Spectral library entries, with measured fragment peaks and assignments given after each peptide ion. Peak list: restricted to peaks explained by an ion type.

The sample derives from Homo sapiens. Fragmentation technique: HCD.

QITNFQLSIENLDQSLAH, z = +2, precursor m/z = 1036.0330
110.073  20.1 = H immonium, 120.082  10.0 = F immonium, 156.078  67.5 = y1
198.089  10.0 = int TN-H2O, 214.157  69.0 = a2, 216.100  46.4 = int TN
224.141  12.1 = b2-H2O, 225.125  10.7 = b2-NH3, 227.116  37.8 = y2
242.152  38.2 = b2, 276.137  19.5 = int FQ, 311.174  9.5 = int ITN-H2O
325.190  15.2 = b3-H2O, 326.173  22.1 = b3-NH3, 329.185  7.9 = int ITN
340.201  14.0 = y3, 343.201  17.1 = b3, 363.170  23.8 = int TNF
390.180  16.4 = int NFQ, 427.235  27.0 = y4, 439.233  16.7 = b4-H2O
440.218  37.8 = b4-NH3, 457.245  10.8 = b4, 491.229  18.9 = int TNFQ
537.284  8.0 = y5-H2O, 538.269  19.6 = y5-NH3, 555.295  23.1 = y5
586.304  19.6 = b5-H2O, 587.289  100.0 = b5-NH3, 604.315  28.7 = b5
670.320  34.2 = y6, 714.363  14.9 = b6-H2O, 715.352  23.4 = b6-NH3
732.375  10.2 = b6, 783.406  18.4 = y7, 827.448  9.6 = b7-H2O
828.435  26.1 = b7-NH3, 897.451  35.7 = y8, 915.473  8.3 = y16 2+
1008.485  12.8 = y9-H2O, 1026.495  46.1 = y9, 1027.034  13.0 = precursor-H2O 2+
1139.581  25.6 = y10, 1226.614  72.2 = y11, 1339.698  39.6 = y12
1450.739  18.3 = y13-NH3, 1467.758  9.2 = y13
Confidence: very strong, 99%

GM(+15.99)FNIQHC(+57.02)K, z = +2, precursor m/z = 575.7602
110.071  32.2 = H immonium, 120.081  87.4 = F immonium, 129.102  57.0 = y1-H2O
130.086  23.5 = y1-NH3, 133.043  16.1 = C(cam) immonium, 141.066  34.9 = b2-CH4SO
147.113  41.4 = y1, 205.064  100.0 = b2, 242.150  10.8 = int IQ
262.118  40.8 = int FN, 288.134  20.7 = b3-CH4SO, 298.097  26.4 = int HC(+57.02)
307.143  77.6 = y2, 352.135  11.1 = b3, 426.193  12.0 = y3-H2O
444.202  78.2 = y3, 473.732  21.6 = y7 2+, 543.759  18.3 = precursor-CH4SO 2+
554.249  30.8 = y4-H2O, 555.235  28.2 = y4-NH3, 572.263  28.1 = y4
685.345  52.6 = y5, 799.390  60.9 = y6, 946.455  50.1 = y7
Confidence: very strong, 99%

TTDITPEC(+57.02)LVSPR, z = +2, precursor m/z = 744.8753
175.109  7.0 = a2, 175.120  10.3 = y1, 185.093  9.1 = b2-H2O
199.109  2.3 = int TP, 201.124  8.1 = int DI-CO, 203.103  10.2 = b2
215.140  3.3 = int IT, 217.083  3.1 = int TD, 227.104  4.0 = int PE
229.119  5.7 = int DI, 255.147  5.7 = y2-NH3, 272.173  34.4 = y2
300.121  18.7 = b3-H2O, 312.157  3.8 = int TDI-H2O, 318.131  32.8 = b3
330.167  7.0 = int TDI, 359.206  8.8 = y3, 387.134  3.6 = int PEC(+57.02)
403.220  6.0 = a4, 431.215  4.2 = b4, 458.274  3.3 = y4
479.247  7.7 = y8 2+, 500.223  4.2 = int PEC(+57.02)L, 529.771  2.4 = y9 2+
532.263  3.6 = b5, 571.357  2.5 = y5, 599.288  2.0 = int PEC(+57.02)LV
686.320  2.0 = int PEC(+57.02)LVS, 731.392  11.1 = y6, 860.432  5.1 = y7
940.459  2.0 = y8-NH3, 957.487  100.0 = y8, 1058.535  40.1 = y9
1171.625  6.0 = y10, 1286.650  11.1 = y11
Confidence: very strong, 99%

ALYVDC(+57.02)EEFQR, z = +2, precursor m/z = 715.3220
102.055  1.4 = E immonium, 120.080  7.7 = F immonium, 136.075  92.9 = Y immonium
157.133  31.7 = a2, 175.118  12.8 = y1, 185.128  29.0 = b2
235.143  29.9 = int YV-CO, 249.158  1.8 = int LY-CO, 263.138  10.6 = int YV
277.153  5.7 = int LY, 348.190  40.3 = b3, 378.165  7.5 = int YVD
419.263  2.4 = a4, 447.258  8.0 = b4, 450.242  14.7 = y3
562.284  7.1 = b5, 579.284  10.3 = y4, 623.260  46.6 = y9 2+
679.807  1.8 = y10 2+, 706.811  2.6 = precursor-NH3 2+, 708.330  11.9 = y5
868.359  36.5 = y6, 966.363  2.3 = y7-NH3, 980.390  1.9 = b8
983.385  100.0 = y7, 1082.454  58.2 = y8, 1245.516  32.0 = y9
Confidence: very strong, 99%

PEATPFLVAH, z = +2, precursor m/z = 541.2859
102.054  4.9 = E immonium, 110.071  29.0 = H immonium, 120.080  12.1 = F immonium
156.076  100.0 = y1, 171.112  5.1 = int VA, 173.091  3.3 = int AT
199.107  91.3 = a2, 209.103  6.2 = y2-H2O, 217.133  6.5 = int PF-CO
227.102  73.1 = b2, 227.115  32.2 = y2, 245.128  21.8 = int PF
298.139  51.9 = b3, 326.181  26.8 = y3, 342.196  9.8 = y6 2+
346.177  5.6 = int TPF, 358.211  36.1 = int PFL, 371.193  6.0 = a4
381.176  21.6 = b4-H2O, 392.723  4.9 = y7 2+, 399.186  33.7 = b4
419.234  4.2 = y8-H2O 2+, 439.263  12.2 = y4, 457.279  15.8 = int PFLV
459.262  6.9 = int TPFL, 496.246  4.6 = b5, 532.780  4.0 = precursor-NH3 2+
586.331  7.5 = y5, 643.310  7.8 = b6, 683.385  64.8 = y6
738.391  7.3 = b7-H2O, 756.386  12.4 = b7, 784.437  17.2 = y7
855.469  28.3 = b8, 966.502  5.5 = y9-H2O, 984.506  22.3 = y9
Confidence: very strong, 99%